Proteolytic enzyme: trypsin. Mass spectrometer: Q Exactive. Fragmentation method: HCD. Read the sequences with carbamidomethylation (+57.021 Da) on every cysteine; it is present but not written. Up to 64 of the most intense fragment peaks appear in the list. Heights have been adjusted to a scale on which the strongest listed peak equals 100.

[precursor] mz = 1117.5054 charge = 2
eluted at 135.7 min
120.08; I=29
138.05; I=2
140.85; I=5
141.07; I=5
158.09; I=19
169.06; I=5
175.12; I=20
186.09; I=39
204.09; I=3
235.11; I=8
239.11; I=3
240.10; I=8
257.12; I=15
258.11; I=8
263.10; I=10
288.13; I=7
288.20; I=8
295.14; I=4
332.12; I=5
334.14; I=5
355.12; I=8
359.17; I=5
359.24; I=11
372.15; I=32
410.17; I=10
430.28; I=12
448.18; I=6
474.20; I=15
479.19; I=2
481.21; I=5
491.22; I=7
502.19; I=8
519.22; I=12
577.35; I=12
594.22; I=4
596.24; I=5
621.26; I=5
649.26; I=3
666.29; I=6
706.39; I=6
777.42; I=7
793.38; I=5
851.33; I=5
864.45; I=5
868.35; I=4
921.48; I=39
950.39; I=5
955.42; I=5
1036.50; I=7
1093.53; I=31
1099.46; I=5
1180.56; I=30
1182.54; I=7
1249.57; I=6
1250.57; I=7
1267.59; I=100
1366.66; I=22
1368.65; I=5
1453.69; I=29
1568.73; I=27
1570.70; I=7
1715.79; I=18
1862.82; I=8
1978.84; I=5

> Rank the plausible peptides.
NAADFFDSVSSGDGSAEFAALR
Estimated confidence: 99%

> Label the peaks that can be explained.
y13 at 1267.59; y9 at 921.48; b2 at 186.09; b4 at 372.15; y11 at 1093.53; y12 at 1180.56; imm F at 120.08; y15 at 1453.69; y16 at 1568.73; y14 at 1366.66; y1 at 175.12; a2 at 158.09; y17 at 1715.79; b3 at 257.12; y4 at 430.28; b5 at 519.22; y5 at 577.35; y3 at 359.24; internal DFF at 410.17; internal DF at 263.10; b4-NH3 at 355.12; b5-NH3 at 502.19; internal AAD at 258.11; internal DF-CO at 235.11; y2 at 288.20; b3-NH3 at 240.10; y13-NH3 at 1250.57; y7 at 777.42; a5 at 491.22; y10 at 1036.50; y6 at 706.39; b6 at 666.29; y13-H2O at 1249.57; y8 at 864.45; b2-NH3 at 169.06; internal ADF at 334.14; b9-NH3 at 950.39; internal ADFF at 481.21; internal FF at 295.14; b8 at 868.35; b6-NH3 at 649.26; b3-H2O at 239.11

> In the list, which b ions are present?
b2, b3, b4, b5, b6 and b8.

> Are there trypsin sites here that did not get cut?
Zero.